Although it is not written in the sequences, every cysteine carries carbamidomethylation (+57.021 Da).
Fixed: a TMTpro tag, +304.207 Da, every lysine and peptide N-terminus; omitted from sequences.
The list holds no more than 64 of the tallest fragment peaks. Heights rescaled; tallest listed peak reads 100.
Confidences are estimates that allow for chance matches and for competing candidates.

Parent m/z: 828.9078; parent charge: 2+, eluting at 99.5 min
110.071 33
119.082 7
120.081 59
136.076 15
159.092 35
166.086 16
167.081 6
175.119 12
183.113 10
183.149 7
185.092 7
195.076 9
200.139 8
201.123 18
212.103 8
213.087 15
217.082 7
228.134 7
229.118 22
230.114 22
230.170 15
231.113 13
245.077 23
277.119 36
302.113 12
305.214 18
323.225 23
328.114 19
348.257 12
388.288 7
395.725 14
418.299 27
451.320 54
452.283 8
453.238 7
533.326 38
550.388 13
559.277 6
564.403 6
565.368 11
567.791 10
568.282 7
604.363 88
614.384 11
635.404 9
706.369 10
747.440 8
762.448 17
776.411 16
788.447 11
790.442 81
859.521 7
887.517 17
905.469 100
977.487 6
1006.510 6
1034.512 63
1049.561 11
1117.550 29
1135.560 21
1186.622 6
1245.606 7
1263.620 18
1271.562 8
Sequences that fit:
1) LDAWDETQVEF 99%
Mass error: +0.4 ppm
Matched intensity: 63%
Bonds covered: 9 of 10
Termini: one end was not made by the enzyme
What each peak is:
905.469,b5
604.363,b3
790.442,b4
1034.512,b6
120.081,imm F
533.326,b2
277.119,y2-H2O
159.092,imm W
1117.550,b7-H2O
418.299,b1
245.077,DE internal
230.114,TQ internal
229.118,VE internal
1135.560,b7
305.214,whole tag
201.123,VE-CO internal
1263.620,b8
762.448,a4
166.086,y1
302.113,WD internal
212.103,TQ-H2O internal
200.139,QV-CO internal
1245.606,b8-H2O
228.134,QV internal
217.082,DE-CO internal
1006.510,a6

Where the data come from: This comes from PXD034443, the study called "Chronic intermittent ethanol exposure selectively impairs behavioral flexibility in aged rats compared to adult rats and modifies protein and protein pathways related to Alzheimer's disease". The material is from Rattus norvegicus. Sample details: material: hippocampus; time: young adult (8 weeks old at start); tmt mix: ethanol gavage and water gavage rats; fraction: 13. The enzyme used for digestion was trypsin. The experiment used Q Exactive HF as its mass spectrometer.